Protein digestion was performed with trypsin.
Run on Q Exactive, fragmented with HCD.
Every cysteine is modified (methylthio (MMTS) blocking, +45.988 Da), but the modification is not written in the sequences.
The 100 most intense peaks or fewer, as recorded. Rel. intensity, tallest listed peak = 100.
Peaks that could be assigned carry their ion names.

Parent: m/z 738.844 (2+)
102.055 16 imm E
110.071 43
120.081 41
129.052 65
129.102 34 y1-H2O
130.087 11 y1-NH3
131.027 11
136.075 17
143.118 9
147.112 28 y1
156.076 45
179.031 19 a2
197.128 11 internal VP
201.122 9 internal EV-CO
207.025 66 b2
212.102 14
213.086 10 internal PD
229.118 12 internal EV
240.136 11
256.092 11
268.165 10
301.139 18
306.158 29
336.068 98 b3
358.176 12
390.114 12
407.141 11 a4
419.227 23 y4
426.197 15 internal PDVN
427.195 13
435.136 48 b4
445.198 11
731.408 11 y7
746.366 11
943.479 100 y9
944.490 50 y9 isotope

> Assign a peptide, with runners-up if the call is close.
GCEVVPDVNVSGQK
Match confidence: 99%